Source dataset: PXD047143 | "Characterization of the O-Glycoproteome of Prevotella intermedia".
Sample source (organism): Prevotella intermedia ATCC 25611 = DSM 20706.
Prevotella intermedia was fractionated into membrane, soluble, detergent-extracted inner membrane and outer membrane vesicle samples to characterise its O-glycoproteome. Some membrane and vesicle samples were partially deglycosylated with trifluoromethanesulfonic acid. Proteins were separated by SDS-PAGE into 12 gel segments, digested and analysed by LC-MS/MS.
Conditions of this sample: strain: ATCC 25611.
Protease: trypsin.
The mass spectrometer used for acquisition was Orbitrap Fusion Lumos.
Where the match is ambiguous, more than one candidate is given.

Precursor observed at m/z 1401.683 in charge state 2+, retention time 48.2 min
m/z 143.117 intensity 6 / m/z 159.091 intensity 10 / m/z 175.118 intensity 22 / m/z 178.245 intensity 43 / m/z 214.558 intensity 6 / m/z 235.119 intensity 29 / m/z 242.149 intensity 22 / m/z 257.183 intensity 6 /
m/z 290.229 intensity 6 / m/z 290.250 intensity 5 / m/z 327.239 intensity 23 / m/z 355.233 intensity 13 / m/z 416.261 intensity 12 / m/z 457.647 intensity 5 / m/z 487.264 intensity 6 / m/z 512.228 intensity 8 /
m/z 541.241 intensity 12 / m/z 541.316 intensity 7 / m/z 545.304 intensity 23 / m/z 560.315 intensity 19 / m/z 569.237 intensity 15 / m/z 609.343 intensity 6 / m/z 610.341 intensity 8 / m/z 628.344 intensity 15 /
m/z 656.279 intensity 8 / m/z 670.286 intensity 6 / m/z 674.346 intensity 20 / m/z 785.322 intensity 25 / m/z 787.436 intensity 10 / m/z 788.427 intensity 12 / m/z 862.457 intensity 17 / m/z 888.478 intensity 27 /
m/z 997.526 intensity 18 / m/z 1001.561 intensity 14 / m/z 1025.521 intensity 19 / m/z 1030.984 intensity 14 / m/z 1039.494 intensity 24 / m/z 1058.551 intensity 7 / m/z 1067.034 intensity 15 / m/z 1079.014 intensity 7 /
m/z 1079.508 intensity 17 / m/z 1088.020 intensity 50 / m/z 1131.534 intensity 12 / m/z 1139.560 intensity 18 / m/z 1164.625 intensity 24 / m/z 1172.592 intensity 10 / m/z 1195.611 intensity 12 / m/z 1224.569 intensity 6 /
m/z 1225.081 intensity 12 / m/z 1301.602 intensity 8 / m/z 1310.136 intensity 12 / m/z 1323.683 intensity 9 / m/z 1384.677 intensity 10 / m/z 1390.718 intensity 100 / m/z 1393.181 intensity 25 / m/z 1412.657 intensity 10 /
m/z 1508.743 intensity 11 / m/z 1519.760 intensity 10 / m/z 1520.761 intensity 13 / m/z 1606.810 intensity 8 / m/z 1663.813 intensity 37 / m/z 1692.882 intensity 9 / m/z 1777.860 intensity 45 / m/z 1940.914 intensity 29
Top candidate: ALGIWSPHYNGSEPEYITIEELQR [near certain]
Theoretical neutral mass: 2801.3661 Da
Backbone bonds with an ion: 18 of 23
Measured neutral mass: 2801.351 Da
Order taken from the database: A1-G3, G11-S12, P14-E15, L22-Q23
Ion assignments: 159.091 -> immonium W | 175.118 -> y1 | 235.119 -> int. PH | 242.149 -> b3 | 327.239 -> a4 | 355.233 -> b4 | 416.261 -> y3 | 512.228 -> int. PHYN | 541.316 -> b5 | 545.304 -> y4 | 628.344 -> b6 | 656.279 -> int. PHYNGS | 674.346 -> y5 | 787.436 -> y6 | 862.457 -> b8 | 888.478 -> y7 | 997.526 -> a9 | 1001.561 -> y8 | 1025.521 -> b9 | 1030.984 -> y17-17^2+ | 1039.494 -> y17^2+ | 1079.014 -> y18-18^2+ | 1079.508 -> y18-17^2+ | 1088.020 -> y18^2+ | 1131.534 -> y19^2+ | 1139.560 -> b10 | 1164.625 -> y9 | 1224.569 -> y20^2+ | 1225.081 -> y20^2+ M+1 | 1390.718 -> y11 | 1393.181 -> precursor-17^2+ | 1412.657 -> b13 | 1519.760 -> y12 | 1520.761 -> y12 M+1 | 1663.813 -> y14 | 1777.860 -> y15 | 1940.914 -> y16